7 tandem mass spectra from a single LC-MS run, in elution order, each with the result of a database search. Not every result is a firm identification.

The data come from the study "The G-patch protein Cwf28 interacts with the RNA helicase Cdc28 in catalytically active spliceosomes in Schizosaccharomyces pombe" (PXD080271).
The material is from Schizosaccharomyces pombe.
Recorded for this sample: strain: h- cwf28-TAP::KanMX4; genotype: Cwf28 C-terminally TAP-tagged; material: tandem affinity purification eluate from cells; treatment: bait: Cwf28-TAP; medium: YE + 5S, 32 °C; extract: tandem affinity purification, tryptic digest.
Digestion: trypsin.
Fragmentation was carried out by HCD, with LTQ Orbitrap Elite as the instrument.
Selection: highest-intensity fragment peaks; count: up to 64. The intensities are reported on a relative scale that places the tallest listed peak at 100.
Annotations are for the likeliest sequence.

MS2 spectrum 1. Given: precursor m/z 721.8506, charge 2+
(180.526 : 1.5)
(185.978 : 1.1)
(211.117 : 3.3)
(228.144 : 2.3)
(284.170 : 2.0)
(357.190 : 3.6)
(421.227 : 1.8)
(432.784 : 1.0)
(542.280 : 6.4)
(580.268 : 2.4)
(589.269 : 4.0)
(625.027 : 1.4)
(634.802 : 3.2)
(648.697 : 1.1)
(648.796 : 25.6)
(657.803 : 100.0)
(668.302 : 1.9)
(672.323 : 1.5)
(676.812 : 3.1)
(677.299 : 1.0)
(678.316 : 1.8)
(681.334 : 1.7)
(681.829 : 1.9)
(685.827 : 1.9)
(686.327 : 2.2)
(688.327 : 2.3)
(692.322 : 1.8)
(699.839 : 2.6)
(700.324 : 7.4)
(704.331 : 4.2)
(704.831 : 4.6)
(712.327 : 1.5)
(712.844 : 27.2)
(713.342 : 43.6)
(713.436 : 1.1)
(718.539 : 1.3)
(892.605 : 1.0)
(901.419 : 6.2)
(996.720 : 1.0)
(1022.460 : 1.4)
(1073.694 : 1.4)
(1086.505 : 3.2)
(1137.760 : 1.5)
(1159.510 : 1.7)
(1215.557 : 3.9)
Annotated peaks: -
Top hit: none found

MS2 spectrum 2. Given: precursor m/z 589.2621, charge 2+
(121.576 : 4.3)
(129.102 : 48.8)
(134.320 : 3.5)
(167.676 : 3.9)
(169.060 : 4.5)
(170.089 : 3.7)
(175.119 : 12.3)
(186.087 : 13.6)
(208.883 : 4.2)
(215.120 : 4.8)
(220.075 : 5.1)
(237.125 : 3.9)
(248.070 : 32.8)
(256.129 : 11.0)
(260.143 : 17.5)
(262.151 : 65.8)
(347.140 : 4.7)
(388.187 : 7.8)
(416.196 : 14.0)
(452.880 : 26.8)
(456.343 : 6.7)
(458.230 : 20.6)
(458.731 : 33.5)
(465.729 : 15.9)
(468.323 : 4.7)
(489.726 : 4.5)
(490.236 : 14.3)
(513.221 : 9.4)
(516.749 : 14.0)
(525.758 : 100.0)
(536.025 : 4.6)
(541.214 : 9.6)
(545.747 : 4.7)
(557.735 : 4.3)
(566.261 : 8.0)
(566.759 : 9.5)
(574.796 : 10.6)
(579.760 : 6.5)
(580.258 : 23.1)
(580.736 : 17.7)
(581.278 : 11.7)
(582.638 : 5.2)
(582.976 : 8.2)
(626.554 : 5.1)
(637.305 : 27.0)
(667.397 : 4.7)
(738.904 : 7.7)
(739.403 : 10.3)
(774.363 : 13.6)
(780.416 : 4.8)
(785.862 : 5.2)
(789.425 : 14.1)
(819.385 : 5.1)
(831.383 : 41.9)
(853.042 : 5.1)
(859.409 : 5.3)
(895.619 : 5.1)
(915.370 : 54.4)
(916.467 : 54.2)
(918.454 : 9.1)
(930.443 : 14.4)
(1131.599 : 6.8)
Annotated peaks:
175.12	y1
220.08	a2
248.07	b2
347.14	b3
416.20	y7++
465.73	y8++
490.24	y4
513.22	a5
541.21	b5
545.75	y9++
580.26	precursor-H2O++
637.31	y5
774.36	y6
831.38	y7
930.44	y8
Top hit: SC(cam)VGHFSNNR
Confidence: confident
Lower-ranked matches: none

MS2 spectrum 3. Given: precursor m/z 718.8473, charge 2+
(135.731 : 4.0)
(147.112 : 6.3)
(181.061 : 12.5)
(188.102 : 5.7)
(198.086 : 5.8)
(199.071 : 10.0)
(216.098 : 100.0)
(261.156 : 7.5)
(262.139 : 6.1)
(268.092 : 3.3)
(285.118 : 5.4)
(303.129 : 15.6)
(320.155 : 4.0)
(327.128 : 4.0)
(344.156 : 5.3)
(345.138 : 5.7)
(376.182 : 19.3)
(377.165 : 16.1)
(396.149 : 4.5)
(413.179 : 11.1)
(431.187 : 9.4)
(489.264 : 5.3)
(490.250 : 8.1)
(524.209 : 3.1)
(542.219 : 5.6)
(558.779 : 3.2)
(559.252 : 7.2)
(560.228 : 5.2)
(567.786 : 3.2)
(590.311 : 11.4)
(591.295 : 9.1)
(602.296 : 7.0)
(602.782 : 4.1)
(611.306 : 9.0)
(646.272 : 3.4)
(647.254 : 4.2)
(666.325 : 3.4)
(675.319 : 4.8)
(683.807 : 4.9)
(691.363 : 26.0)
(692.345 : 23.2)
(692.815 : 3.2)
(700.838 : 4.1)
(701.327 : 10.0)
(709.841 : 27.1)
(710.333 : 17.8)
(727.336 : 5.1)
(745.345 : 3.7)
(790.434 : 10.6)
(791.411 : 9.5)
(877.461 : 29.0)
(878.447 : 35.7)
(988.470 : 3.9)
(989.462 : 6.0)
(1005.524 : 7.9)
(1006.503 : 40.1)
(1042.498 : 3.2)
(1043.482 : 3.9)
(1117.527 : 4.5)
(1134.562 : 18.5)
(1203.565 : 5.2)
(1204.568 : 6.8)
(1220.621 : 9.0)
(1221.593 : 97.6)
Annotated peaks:
147.11	y1
188.10	a2
198.09	b2-H2O
199.07	b2-NH3
216.10	b2
262.14	y2
285.12	b3-H2O
303.13	b3
344.16	internal-QSQ
377.17	y3
413.18	b4-H2O
431.19	b4
490.25	y4
542.22	b5-NH3
558.78	y10-H2O++
559.25	b5
567.79	y10++
591.30	y5
602.30	y11-H2O++
602.78	y11-NH3++
611.31	y11++
646.27	b6
666.33	y12-H2O++
692.35	y6
709.84	precursor-H2O++
710.33	precursor-NH3++
727.34	b7-H2O
745.35	b7
791.41	y7
878.45	y8
1006.50	y9
1117.53	y10-NH3
1134.56	y10
1204.57	y11-NH3
1221.59	y11
Top hit: SQSQQSVTTIDN(deam)K
Confidence: probable
Lower-ranked matches: none

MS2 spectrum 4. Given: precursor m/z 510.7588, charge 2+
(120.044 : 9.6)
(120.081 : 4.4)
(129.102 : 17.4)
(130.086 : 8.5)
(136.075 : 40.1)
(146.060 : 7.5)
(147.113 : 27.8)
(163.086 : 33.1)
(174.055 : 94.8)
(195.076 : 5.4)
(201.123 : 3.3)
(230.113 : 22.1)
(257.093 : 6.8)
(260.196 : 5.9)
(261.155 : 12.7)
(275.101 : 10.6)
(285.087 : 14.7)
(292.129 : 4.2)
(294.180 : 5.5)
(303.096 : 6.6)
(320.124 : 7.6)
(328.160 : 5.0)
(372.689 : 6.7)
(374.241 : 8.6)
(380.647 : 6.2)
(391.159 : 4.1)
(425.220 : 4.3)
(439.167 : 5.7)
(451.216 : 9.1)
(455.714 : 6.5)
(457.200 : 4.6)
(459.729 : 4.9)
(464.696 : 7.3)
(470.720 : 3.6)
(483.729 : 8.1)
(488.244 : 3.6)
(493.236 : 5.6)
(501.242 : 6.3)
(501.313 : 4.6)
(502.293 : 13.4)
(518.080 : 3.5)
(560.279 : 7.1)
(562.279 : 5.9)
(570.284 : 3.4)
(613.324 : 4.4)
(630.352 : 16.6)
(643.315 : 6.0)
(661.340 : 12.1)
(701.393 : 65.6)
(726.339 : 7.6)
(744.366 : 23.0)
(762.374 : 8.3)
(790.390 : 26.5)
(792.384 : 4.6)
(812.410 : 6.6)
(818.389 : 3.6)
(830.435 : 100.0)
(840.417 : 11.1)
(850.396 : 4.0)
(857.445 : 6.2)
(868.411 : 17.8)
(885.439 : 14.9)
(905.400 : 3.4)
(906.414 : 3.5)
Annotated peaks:
120.08	imm. F
129.10	y1-H2O
130.09	y1-NH3
147.11	y1
230.11	b2
294.18	y2
425.22	y3
451.22	y7-NH3++
459.73	y7++
501.24	precursor-H2O++
562.28	y4
790.39	y6
Top hit: TQEVHMFK as its M+1 isotope
Confidence: probable
Lower-ranked matches: none

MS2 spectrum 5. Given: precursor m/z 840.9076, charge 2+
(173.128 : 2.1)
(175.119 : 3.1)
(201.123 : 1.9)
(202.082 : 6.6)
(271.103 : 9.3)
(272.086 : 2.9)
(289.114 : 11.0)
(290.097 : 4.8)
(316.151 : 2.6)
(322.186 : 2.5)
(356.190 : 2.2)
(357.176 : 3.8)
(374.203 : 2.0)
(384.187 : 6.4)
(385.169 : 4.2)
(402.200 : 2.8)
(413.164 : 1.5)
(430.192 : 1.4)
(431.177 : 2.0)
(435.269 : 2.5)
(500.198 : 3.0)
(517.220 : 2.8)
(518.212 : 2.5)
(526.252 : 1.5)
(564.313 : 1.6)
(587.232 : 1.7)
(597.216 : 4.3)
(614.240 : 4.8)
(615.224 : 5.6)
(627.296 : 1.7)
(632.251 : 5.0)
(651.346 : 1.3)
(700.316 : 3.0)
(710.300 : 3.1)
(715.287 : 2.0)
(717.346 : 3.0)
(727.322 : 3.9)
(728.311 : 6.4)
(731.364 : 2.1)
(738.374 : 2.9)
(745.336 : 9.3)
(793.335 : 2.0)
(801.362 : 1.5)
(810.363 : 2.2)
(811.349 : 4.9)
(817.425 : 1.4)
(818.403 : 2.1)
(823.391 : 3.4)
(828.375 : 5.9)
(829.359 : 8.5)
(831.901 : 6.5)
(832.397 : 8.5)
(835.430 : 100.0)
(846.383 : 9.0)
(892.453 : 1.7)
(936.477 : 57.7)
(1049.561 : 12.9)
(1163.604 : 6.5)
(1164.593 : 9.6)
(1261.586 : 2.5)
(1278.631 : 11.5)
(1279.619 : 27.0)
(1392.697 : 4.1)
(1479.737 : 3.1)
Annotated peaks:
173.13	internal-SI-CO
175.12	y1
201.12	internal-SI
202.08	b2
271.10	b3-H2O
272.09	b3-NH3
289.11	b3
316.15	internal-SID
322.19	y2
374.20	a4
384.19	b4-H2O
385.17	b4-NH3
402.20	b4
430.19	internal-NSID
431.18	internal-SIDN(deam)
435.27	y3
500.20	b5-NH3
517.22	b5
564.31	y4
614.24	b6-H2O
615.22	b6-NH3
632.25	b6
651.35	y5
727.32	b7-H2O
728.31	b7-NH3
731.36	y13-H2O++
738.37	y6
745.34	b7
817.43	y7-H2O
818.40	y7-NH3
828.38	b8-H2O
829.36	b8-NH3
831.90	precursor-H2O++
832.40	precursor-NH3++
835.43	y7
846.38	b8
936.48	y8
1049.56	y9
1164.59	y10
1279.62	y11
1392.70	y12
1479.74	y13
Top hit: SNSIDN(deam)LTPSSELFR
Confidence: probable
Lower-ranked matches: none

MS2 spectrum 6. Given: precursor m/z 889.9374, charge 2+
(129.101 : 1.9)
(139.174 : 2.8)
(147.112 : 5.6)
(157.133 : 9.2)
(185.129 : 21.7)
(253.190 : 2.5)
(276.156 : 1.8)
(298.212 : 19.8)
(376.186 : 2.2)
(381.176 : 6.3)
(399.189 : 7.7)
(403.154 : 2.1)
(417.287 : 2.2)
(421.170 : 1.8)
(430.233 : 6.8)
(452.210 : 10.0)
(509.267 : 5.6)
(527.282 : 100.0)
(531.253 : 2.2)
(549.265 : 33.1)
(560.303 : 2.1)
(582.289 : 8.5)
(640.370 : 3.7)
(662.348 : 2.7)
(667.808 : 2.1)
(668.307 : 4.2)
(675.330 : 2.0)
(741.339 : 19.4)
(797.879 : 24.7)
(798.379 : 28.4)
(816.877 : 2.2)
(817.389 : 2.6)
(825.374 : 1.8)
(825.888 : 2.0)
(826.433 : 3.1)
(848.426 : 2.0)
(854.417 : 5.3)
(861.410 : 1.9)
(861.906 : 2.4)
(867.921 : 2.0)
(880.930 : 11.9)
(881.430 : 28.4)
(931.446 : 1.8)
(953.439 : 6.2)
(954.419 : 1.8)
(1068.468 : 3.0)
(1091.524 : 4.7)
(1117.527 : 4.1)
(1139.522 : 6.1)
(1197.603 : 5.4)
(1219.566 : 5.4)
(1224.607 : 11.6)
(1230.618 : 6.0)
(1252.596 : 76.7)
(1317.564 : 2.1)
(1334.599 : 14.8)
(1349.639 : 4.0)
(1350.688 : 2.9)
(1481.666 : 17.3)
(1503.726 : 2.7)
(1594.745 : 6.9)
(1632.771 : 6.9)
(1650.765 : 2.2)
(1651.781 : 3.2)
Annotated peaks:
129.10	y1-H2O
147.11	y1
157.13	a2
185.13	b2
276.16	y2
298.21	b3
376.19	internal-LFD
381.18	internal-PPGE
430.23	y4
509.27	y5-H2O
527.28	y5
560.30	b5
640.37	y6
667.81	y11++
741.34	y12++
797.88	y13++
798.38	y13++ isotope
826.43	y7
854.42	y14++
880.93	precursor-H2O++
881.43	precursor-NH3++
953.44	b8
1091.52	y9
1139.52	b9
1219.57	y10
1224.61	a10
1252.60	b10
1317.56	y11-NH3
1334.60	y11
1349.64	b11
1481.67	y12
1503.73	b13
1594.75	y13
1632.77	b14
Top hit: ALLFDQNEWLPPGEK with a sodium ion in place of a proton (+21.982 Da); the site is not settled
Confidence: probable
Lower-ranked matches: none

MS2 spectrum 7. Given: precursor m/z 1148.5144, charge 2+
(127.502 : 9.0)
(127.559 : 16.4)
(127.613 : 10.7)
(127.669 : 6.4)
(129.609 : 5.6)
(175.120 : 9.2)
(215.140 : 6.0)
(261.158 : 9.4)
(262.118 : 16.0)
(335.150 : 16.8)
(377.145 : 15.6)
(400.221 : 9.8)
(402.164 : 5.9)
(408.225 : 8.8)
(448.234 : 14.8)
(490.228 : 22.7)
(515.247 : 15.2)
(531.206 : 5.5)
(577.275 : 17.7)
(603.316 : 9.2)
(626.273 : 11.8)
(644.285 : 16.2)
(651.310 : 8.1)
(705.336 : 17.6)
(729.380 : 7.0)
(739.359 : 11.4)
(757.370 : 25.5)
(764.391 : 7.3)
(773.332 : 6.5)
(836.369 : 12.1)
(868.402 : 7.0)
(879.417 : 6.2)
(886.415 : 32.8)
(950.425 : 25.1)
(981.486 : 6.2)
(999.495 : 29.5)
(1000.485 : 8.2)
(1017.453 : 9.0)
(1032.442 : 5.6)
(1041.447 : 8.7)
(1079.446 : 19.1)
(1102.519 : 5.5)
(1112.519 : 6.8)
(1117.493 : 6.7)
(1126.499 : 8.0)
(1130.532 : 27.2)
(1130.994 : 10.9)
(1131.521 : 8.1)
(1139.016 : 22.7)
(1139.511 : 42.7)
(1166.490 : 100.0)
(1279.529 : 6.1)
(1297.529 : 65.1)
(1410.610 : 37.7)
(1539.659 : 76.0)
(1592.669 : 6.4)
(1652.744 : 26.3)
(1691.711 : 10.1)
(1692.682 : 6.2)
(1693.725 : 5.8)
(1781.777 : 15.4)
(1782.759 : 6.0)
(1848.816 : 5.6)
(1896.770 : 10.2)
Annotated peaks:
261.16	y2
262.12	b2
377.15	b3
408.23	y3
490.23	b4
603.32	b5
651.31	y5
764.39	y6
879.42	y7
1139.51	precursor-H2O++
1693.73	y15
Top hit: NFDIISETSLSDADLNEFNK and an aluminium ion in place of three protons (+23.958 Da), position not fixed by the fragments
Confidence: possible
Lower-ranked matches: none